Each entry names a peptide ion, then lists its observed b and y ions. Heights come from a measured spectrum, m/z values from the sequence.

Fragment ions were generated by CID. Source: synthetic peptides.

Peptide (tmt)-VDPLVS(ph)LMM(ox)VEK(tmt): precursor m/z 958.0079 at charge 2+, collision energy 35
<p m="329.239" h="70"/> = b1+
<p m="376.276" h="270"/> = y1+
<p m="444.266" h="1000"/> = b2+
<p m="498.277" h="20"/> = y6++
<p m="505.318" h="100"/> = y2+
<p m="541.318" h="20"/> = b3+
<p m="581.776" h="30"/> = y7++
<p m="604.387" h="100"/> = y3+
<p m="631.310" h="30"/> = y8++
<p m="654.402" h="90"/> = b4+
<p m="687.852" h="150"/> = y9++
<p m="736.379" h="60"/> = y10++
<p m="751.422" h="140"/> = y4+
<p m="753.471" h="340"/> = b5+
<p m="793.892" h="10"/> = y11++
<p m="882.463" h="150"/> = y5+
<p m="920.469" h="180"/> = b6+
<p m="995.547" h="150"/> = y6+
<p m="1162.545" h="150"/> = y7+
<p m="1164.594" h="40"/> = b8+
<p m="1261.614" h="20"/> = y8+
<p m="1311.629" h="30"/> = b9+
<p m="1374.698" h="270"/> = y9+
<p m="1410.698" h="20"/> = b10+
<p m="1471.750" h="410"/> = y10+
<p m="1539.740" h="80"/> = b11+
<p m="1586.777" h="30"/> = y11+

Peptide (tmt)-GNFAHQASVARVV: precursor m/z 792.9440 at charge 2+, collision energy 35
<p m="287.192" h="30"/> = b1+
<p m="373.256" h="40"/> = y3+
<p m="401.235" h="110"/> = b2+
<p m="442.732" h="170"/> = b6++
<p m="444.293" h="70"/> = y4+
<p m="478.251" h="190"/> = b7++
<p m="483.778" h="10"/> = y9++
<p m="519.296" h="10"/> = y10++
<p m="521.767" h="110"/> = b8++
<p m="543.361" h="50"/> = y5+
<p m="548.303" h="240"/> = b3+
<p m="571.301" h="40"/> = b9++
<p m="592.830" h="20"/> = y11++
<p m="606.820" h="180"/> = b10++
<p m="619.340" h="320"/> = b4+
<p m="630.393" h="130"/> = y6+
<p m="649.852" h="20"/> = y12++
<p m="684.870" h="1000"/> = b11++
<p m="701.430" h="230"/> = y7+
<p m="734.405" h="380"/> = b12++
<p m="756.399" h="280"/> = b5+
<p m="829.489" h="230"/> = y8+
<p m="884.458" h="210"/> = b6+
<p m="955.495" h="110"/> = b7+
<p m="966.548" h="350"/> = y9+
<p m="1037.585" h="220"/> = y10+
<p m="1042.527" h="40"/> = b8+
<p m="1141.595" h="40"/> = b9+
<p m="1184.653" h="110"/> = y11+
<p m="1212.632" h="80"/> = b10+
<p m="1298.696" h="60"/> = y12+

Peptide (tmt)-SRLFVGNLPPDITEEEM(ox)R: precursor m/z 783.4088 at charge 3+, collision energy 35
<p m="473.303" h="250"/> = b2+
<p m="502.298" h="1000"/> = b7++
<p m="558.840" h="583"/> = b8++
<p m="580.240" h="83"/> = y4+
<p m="586.387" h="167"/> = b3+
<p m="607.366" h="417"/> = b9++
<p m="616.777" h="750"/> = y10++
<p m="673.319" h="167"/> = y11++
<p m="709.282" h="167"/> = y5+
<p m="713.406" h="750"/> = b11++
<p m="730.340" h="167"/> = y12++
<p m="733.456" h="417"/> = b4+
<p m="758.851" h="83"/> = y13++
<p m="769.948" h="83"/> = b12++
<p m="884.993" h="83"/> = b14++
<p m="923.414" h="250"/> = y7+
<p m="938.461" h="83"/> = y16++
<p m="949.515" h="167"/> = b15++
<p m="1003.589" h="250"/> = b7+
<p m="1014.036" h="750"/> = b16++
<p m="1087.554" h="167"/> = b17++
<p m="1116.673" h="583"/> = b8+
<p m="1135.494" h="250"/> = y9+
<p m="1232.546" h="500"/> = y10+

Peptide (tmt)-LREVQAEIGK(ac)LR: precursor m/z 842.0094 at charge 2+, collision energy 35
<p m="288.203" h="60"/> = y2+
<p m="343.254" h="90"/> = b1+
<p m="458.309" h="100"/> = y3+
<p m="463.785" h="40"/> = b6++
<p m="499.355" h="140"/> = b2+
<p m="515.330" h="100"/> = y4+
<p m="528.314" h="110"/> = y9++
<p m="584.848" h="80"/> = b8++
<p m="592.835" h="10"/> = y10++
<p m="613.359" h="100"/> = b9++
<p m="628.414" h="1000"/> = y5+
<p m="670.886" h="130"/> = y11++
<p m="698.411" h="770"/> = b10++
<p m="727.466" h="170"/> = b4+
<p m="754.954" h="330"/> = b11++
<p m="757.457" h="120"/> = y6+
<p m="828.494" h="110"/> = y7+
<p m="855.525" h="80"/> = b5+
<p m="926.562" h="160"/> = b6+
<p m="956.552" h="120"/> = y8+
<p m="1055.621" h="970"/> = y9+
<p m="1168.689" h="150"/> = b8+
<p m="1184.663" h="290"/> = y10+
<p m="1225.710" h="180"/> = b9+
<p m="1340.765" h="30"/> = y11+
<p m="1395.816" h="130"/> = b10+
<p m="1508.900" h="320"/> = b11+

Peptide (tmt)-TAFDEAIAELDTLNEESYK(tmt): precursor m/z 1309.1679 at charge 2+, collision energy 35
<p m="376.276" h="60"/> = y1+
<p m="402.255" h="60"/> = b2+
<p m="539.339" h="120"/> = y2+
<p m="549.323" h="100"/> = b3+
<p m="626.371" h="270"/> = y3+
<p m="664.350" h="1000"/> = b4+
<p m="755.414" h="210"/> = y4+
<p m="793.393" h="490"/> = b5+
<p m="864.430" h="810"/> = b6+
<p m="884.456" h="150"/> = y5+
<p m="977.514" h="800"/> = b7+
<p m="998.499" h="410"/> = y6+
<p m="1048.551" h="460"/> = b8+
<p m="1111.583" h="170"/> = y7+
<p m="1177.594" h="650"/> = b9+
<p m="1212.631" h="980"/> = y8+
<p m="1290.678" h="230"/> = b10+
<p m="1327.658" h="340"/> = y9+
<p m="1405.705" h="650"/> = b11+
<p m="1440.742" h="440"/> = y10+
<p m="1506.753" h="90"/> = b12+
<p m="1569.785" h="310"/> = y11+
<p m="1619.837" h="50"/> = b13+
<p m="1640.822" h="770"/> = y12+
<p m="1733.880" h="50"/> = b14+
<p m="1753.906" h="210"/> = y13+
<p m="1824.943" h="170"/> = y14+
<p m="1862.922" h="80"/> = b15+
<p m="1953.985" h="330"/> = y15+
<p m="1991.965" h="80"/> = b16+

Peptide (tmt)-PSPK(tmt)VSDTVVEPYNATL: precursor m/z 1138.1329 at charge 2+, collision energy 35
<p m="418.230" h="27"/> = y4+
<p m="635.874" h="93"/> = b8++
<p m="678.346" h="360"/> = y6+
<p m="685.408" h="93"/> = b9++
<p m="734.942" h="373"/> = b10++
<p m="799.464" h="1000"/> = b11++
<p m="807.388" h="107"/> = y7+
<p m="847.990" h="40"/> = b12++
<p m="868.566" h="13"/> = b4+
<p m="882.983" h="160"/> = y14++
<p m="906.457" h="40"/> = y8+
<p m="929.522" h="280"/> = b13++
<p m="931.509" h="27"/> = y15++
<p m="967.634" h="133"/> = b5+
<p m="975.025" h="213"/> = y16++
<p m="1005.525" h="53"/> = y9+
<p m="1022.062" h="93"/> = b15++
<p m="1054.666" h="40"/> = b6+
<p m="1106.573" h="427"/> = y10+
<p m="1169.693" h="227"/> = b7+
<p m="1221.600" h="13"/> = y11+
<p m="1270.741" h="307"/> = b8+
<p m="1369.809" h="133"/> = b9+
<p m="1468.878" h="213"/> = b10+
<p m="1597.920" h="427"/> = b11+
<p m="1764.958" h="53"/> = y14+
<p m="1949.043" h="293"/> = y16+

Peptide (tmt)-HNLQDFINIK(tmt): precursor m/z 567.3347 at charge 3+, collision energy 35
<p m="297.682" h="20"/> = b3++
<p m="302.205" h="20"/> = y3++
<p m="358.747" h="40"/> = y4++
<p m="361.711" h="90"/> = b4++
<p m="367.229" h="10"/> = b1+
<p m="376.276" h="550"/> = y1+
<p m="419.224" h="470"/> = b5++
<p m="432.281" h="10"/> = y5++
<p m="481.272" h="20"/> = b2+
<p m="489.360" h="230"/> = y2+
<p m="492.759" h="1000"/> = b6++
<p m="549.301" h="280"/> = b7++
<p m="553.824" h="10"/> = y7++
<p m="594.356" h="70"/> = b3+
<p m="603.403" h="700"/> = y3+
<p m="606.322" h="460"/> = b8++
<p m="662.864" h="460"/> = b9++
<p m="716.487" h="130"/> = y4+
<p m="722.415" h="40"/> = b4+
<p m="837.442" h="50"/> = b5+
<p m="863.555" h="20"/> = y5+
<p m="978.582" h="20"/> = y6+
<p m="984.510" h="60"/> = b6+
<p m="1097.594" h="30"/> = b7+

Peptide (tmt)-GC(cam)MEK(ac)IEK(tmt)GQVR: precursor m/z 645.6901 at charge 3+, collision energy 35
<p m="230.137" h="210"/> = y4++
<p m="274.187" h="30"/> = y2+
<p m="287.192" h="60"/> = b1+
<p m="402.246" h="30"/> = y3+
<p m="408.766" h="710"/> = y5++
<p m="439.209" h="130"/> = b5++
<p m="447.222" h="90"/> = b2+
<p m="459.267" h="140"/> = y4+
<p m="473.288" h="90"/> = y6++
<p m="495.751" h="10"/> = b6++
<p m="529.830" h="130"/> = y7++
<p m="560.272" h="30"/> = b7++
<p m="578.263" h="140"/> = b3+
<p m="614.882" h="750"/> = y8++
<p m="679.404" h="180"/> = y9++
<p m="707.305" h="450"/> = b4+
<p m="738.901" h="510"/> = b8++
<p m="744.924" h="120"/> = y10++
<p m="767.412" h="280"/> = b9++
<p m="816.525" h="140"/> = y5+
<p m="824.939" h="210"/> = y11++
<p m="831.441" h="1000"/> = b10++
<p m="877.411" h="310"/> = b5+
<p m="880.976" h="710"/> = b11++
<p m="945.568" h="110"/> = y6+
<p m="990.495" h="140"/> = b6+
<p m="1058.652" h="50"/> = y7+
<p m="1119.538" h="250"/> = b7+
<p m="1228.757" h="10"/> = y8+
<p m="1357.800" h="10"/> = y9+

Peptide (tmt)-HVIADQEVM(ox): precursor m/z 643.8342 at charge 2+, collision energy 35
<p m="265.122" h="110"/> = y2+
<p m="367.229" h="20"/> = b1+
<p m="383.226" h="20"/> = b5++
<p m="394.164" h="10"/> = y3+
<p m="447.256" h="60"/> = b6++
<p m="466.298" h="60"/> = b2+
<p m="511.777" h="1000"/> = b7++
<p m="522.223" h="70"/> = y4+
<p m="561.311" h="720"/> = b8++
<p m="579.382" h="190"/> = b3+
<p m="650.419" h="70"/> = b4+
<p m="708.287" h="70"/> = y6+
<p m="765.446" h="220"/> = b5+
<p m="821.371" h="40"/> = y7+
<p m="893.504" h="120"/> = b6+
<p m="920.439" h="10"/> = y8+
<p m="1022.547" h="290"/> = b7+
<p m="1121.615" h="310"/> = b8+